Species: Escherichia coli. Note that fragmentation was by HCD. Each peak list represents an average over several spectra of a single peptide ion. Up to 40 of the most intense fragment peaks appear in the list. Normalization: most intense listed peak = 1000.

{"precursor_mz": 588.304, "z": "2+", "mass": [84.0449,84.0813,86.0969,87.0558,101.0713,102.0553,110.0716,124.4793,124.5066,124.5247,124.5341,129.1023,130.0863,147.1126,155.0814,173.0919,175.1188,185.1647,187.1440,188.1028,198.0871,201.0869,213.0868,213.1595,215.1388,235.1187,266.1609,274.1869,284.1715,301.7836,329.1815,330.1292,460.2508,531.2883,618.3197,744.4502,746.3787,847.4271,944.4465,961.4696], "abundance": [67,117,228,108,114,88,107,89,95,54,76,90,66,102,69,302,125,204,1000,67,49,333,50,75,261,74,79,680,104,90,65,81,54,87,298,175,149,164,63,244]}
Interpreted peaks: 175.1188 -> y1 +R; 274.1869 -> y2 +V; 460.2508 -> y4 +AD; 531.2883 -> y5 +A; 618.3197 -> y6 +S; 746.3787 -> y7 +Q; 847.4271 -> y8 +T; 961.4696 -> y9 +N; 215.1388 -> b2 +TL; 329.1815 -> b3 +N; 944.4465 -> y9-NH3; 187.1440 -> a2; 84.0449 -> immonium Q-NH3; 86.0969 -> immonium L/I; 87.0558 -> immonium N; 101.0713 -> immonium Q
Putative peptide: TLNTQSAADVR [secure, 99%]
PTMs: none; Molecular formula: C47H82N16O19; Intensity explained: 58%; Order not fixed by the main ion series: T1-L2, A8-D9